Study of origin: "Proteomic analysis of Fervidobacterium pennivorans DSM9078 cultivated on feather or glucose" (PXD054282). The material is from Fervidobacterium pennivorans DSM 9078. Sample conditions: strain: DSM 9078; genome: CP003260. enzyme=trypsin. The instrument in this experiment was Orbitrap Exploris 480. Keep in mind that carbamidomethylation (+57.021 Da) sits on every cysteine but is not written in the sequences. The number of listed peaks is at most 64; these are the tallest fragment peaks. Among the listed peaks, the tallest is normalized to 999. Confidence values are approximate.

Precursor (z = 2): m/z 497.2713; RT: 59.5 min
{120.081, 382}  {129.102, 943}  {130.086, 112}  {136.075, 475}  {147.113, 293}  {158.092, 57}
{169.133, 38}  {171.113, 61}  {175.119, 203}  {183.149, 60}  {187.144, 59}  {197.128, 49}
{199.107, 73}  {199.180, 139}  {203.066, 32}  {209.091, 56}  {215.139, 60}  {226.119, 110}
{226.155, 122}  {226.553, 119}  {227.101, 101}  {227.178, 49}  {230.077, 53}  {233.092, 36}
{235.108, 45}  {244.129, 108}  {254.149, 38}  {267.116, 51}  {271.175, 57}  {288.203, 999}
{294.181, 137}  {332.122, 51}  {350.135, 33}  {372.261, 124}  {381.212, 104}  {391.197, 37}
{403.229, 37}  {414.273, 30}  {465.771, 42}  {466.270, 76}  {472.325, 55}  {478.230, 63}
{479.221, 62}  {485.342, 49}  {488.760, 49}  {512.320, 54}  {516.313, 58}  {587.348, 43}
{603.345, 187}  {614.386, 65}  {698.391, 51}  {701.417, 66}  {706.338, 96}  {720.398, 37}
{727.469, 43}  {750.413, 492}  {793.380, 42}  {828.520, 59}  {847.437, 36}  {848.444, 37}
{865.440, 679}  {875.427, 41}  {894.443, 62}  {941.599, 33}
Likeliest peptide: KDFSIDLR
How sure: moderate, 80%
Lower-ranked matches: KDFSIDIR, very low, 15%
The sequence fits with Ile and with Leu.
Neutral mass: 992.528 Da
Ion assignments under the best match: y(1) 175.119, y(2) 288.203, y(3) 403.229, y(4) 516.313, y(5) 603.345, y(6) 750.413, y(7) 865.440, b(2) 244.129, b(3) 391.197, b(4) 478.230, b(6) 706.338, y(1)-NH3 158.092, y(2)-NH3 271.175, y(7)-H2O 847.437, b(2)-H2O 226.119, b(2)-NH3 227.101, precursor-NH3²⁺ 488.760, FS internal 235.108, DFS-H2O internal 332.122, DFS internal 350.135, Imm-F 120.081, y(7)-H2O iso1 848.444